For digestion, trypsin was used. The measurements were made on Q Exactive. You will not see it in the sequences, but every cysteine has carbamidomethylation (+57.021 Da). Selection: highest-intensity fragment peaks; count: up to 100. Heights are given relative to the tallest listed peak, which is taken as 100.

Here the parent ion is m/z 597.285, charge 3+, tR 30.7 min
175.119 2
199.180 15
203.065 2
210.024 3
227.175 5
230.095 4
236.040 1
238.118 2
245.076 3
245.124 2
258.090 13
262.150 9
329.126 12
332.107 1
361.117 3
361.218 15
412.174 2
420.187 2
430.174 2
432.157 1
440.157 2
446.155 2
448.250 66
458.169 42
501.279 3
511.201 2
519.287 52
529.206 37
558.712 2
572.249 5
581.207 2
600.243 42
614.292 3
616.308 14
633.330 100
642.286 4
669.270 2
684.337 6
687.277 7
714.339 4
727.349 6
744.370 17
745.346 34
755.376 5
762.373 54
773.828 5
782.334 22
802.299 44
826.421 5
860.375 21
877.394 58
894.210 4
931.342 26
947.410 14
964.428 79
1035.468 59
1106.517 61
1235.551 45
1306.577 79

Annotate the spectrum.
- 175.119: y1
- 262.150: y2
- 361.218: y3
- 448.250: y4
- 519.287: y5
- 633.330: y6
- 762.373: y7
- 877.394: y8
- 964.428: y9
- 1035.468: y10
- 1235.551: y12
- 1306.577: y13
- 782.334: y15++
- 227.175: b2
- 684.337: b6
- 755.376: b7
- 245.124: y2-NH3
- 501.279: y5-H2O
- 616.308: y6-NH3
- 745.346: y7-NH3
- 860.375: y8-NH3
- 947.410: y9-NH3
- 773.828: y15-NH3++
- 199.180: a2
- 203.065: int(SD)
- 230.095: int(PC-CO)
- 245.076: int(DE)
- 258.090: int(PC)
- 329.126: int(PCA)
- 332.107: int(SDE)
- 361.117: int(CAE)
- 432.157: int(CAEA)
- 458.169: int(PCAE)
- 529.206: int(PCAEA)
- 600.243: int(PCAEAA)

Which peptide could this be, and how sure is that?
LIPCAEAASDENASVSR [high, 99%]

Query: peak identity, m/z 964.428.
m/z 964.428 is labelled y9, which refers to the last 9 residues (SDENASVSR), charge 1+.

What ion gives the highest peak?
For m/z 633.330, the assignment is y6: the last 6 residues (NASVSR), charge 1+.